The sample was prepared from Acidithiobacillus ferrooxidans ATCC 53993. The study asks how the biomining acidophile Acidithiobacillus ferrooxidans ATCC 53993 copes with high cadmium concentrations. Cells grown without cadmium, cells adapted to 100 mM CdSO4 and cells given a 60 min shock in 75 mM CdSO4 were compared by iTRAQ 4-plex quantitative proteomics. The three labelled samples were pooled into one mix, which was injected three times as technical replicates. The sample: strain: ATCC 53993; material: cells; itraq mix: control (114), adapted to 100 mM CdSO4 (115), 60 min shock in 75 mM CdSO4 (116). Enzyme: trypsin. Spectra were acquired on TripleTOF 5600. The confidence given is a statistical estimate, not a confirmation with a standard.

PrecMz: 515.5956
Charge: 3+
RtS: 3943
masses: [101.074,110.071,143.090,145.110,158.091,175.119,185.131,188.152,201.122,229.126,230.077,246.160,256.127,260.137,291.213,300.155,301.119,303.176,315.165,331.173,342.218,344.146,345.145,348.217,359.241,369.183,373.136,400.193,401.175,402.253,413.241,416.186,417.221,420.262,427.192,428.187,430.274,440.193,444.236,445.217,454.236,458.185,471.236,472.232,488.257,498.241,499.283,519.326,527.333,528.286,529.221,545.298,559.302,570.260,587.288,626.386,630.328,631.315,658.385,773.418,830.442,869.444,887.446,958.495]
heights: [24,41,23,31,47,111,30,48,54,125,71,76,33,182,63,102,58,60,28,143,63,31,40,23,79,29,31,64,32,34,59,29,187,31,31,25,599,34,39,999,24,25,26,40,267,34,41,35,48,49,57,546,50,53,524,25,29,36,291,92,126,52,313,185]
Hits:
#1 [iTRAQ4plex]-DANAAAGGDLDALAR (high)
Molecular formula: C60[13C]3H105N20[15N]O24
Precursor mass error: -4.0 ppm
Matched intensity: 79%
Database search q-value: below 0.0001
From protein: Trigger factor (tig, B7J789)
Residues: 323-337
Ion assignments: intact tag at 145.110; y1-NH3 at 158.091; y1 at 175.119; y2-NH3 at 229.126; internal GGD at 230.077; y2 at 246.160; b1 at 260.137; internal LDA at 300.155; a2 at 303.176; b2 at 331.173; y3-NH3 at 342.218; internal DLD at 344.146; y3 at 359.241; internal LDAL at 413.241; a3 at 417.221; b3-NH3 at 428.187; y4 at 430.274; y9++ at 444.236; b3 at 445.217; y10-NH3++ at 471.236; b4-H2O at 498.241; y5-NH3 at 528.286; y5 at 545.298; b5-NH3 at 570.260; b5 at 587.288; y6 at 658.385; y7 at 773.418; y8 at 830.442; y9-H2O at 869.444; y9 at 887.446; y10 at 958.495